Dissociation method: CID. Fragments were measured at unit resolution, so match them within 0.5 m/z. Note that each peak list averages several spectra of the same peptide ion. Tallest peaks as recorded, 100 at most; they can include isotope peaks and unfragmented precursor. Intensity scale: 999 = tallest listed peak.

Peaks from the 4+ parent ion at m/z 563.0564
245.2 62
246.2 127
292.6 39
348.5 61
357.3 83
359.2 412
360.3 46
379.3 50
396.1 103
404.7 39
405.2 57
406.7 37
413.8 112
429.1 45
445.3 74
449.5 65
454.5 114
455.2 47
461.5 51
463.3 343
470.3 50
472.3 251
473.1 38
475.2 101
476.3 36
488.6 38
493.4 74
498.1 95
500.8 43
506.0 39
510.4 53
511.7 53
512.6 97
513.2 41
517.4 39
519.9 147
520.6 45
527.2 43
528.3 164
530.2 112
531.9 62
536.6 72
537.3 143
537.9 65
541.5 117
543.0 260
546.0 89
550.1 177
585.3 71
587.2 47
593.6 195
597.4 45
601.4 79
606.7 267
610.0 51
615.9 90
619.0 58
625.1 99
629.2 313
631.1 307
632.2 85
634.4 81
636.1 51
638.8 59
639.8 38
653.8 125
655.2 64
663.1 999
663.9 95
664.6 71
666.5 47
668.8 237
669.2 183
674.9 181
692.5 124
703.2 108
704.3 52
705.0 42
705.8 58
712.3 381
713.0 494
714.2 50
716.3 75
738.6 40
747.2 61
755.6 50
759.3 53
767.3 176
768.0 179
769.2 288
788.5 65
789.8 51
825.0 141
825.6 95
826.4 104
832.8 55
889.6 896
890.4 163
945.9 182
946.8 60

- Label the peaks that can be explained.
  y11(2+) (663.1), b15(2+) (889.6), y3 (359.2), y12(2+) (712.3), b8(2+) (463.3), b16(3+) (631.1), y13(2+) (769.2), y10(2+) (606.7), y4 (472.3), b16(2+) (945.9), b13(2+) (767.3), b9(2+) (519.9), b14(2+) (825.0), y2 (246.2), b7(2+) (413.8), b7 (826.4), b6(2+) or a3 (357.3), y5 (601.4), y6 (716.3), b5 (585.3), y3 isotope (360.3), y4 isotope (473.1)

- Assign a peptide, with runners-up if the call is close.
  LRDEAQLVLTHWADELIAR
Confidence in the match: very high

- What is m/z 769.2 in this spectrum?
  mz=769.2; ion=y13(2+); description=the last 13 residues (LVLTHWADELIAR), charge 2+